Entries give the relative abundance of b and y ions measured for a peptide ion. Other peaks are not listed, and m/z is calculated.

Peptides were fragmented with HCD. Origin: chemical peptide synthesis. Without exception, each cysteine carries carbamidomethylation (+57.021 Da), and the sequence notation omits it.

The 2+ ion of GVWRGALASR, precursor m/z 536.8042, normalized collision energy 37
157.097: 110 "b2"
175.119: 599 "y1"
262.151: 60 "y2"
333.188: 90 "y3"
343.176: 50 "b3"
365.720: 60 "y7^2+"
370.714: 30 "b7^2+"
446.272: 90 "y4"
458.759: 110 "y8^2+"
499.278: 130 "b4"
508.293: 20 "y9^2+"
517.309: 110 "y5"
574.331: 999 "y6"
627.336: 140 "b6"
740.420: 270 "b7"
811.457: 310 "b8"
898.489: 170 "b9"
916.511: 190 "y8"

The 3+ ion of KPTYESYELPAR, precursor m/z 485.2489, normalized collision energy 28
172.108: 190 "y3^2+"
175.119: 110 "y1"
226.155: 40 "b2"
228.650: 50 "y4^2+"
246.156: 50 "y2"
327.203: 10 "b3"
343.209: 999 "y3"
353.674: 10 "b6^2+"
374.703: 20 "y6^2+"
456.293: 470 "y4"
490.266: 40 "b4"
499.727: 40 "b8^2+"
585.336: 460 "y5"
619.309: 110 "b5"
706.341: 350 "b6"
748.399: 60 "y6"
835.431: 30 "y7"
869.404: 210 "b7"
998.447: 360 "b8"
1111.531: 30 "b9"

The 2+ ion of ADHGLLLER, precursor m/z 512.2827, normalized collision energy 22
175.119: 140 "y1"
187.071: 20 "b2"
304.162: 40 "y2"
324.130: 230 "b3"
381.152: 70 "b4"
417.246: 80 "y3"
419.251: 999 "y7^2+"
476.764: 130 "y8^2+"
494.236: 90 "b5"
530.330: 150 "y4"
607.320: 60 "b6"
643.414: 90 "y5"
700.435: 400 "y6"
720.404: 30 "b7"
837.494: 30 "y7"
849.446: 70 "b8"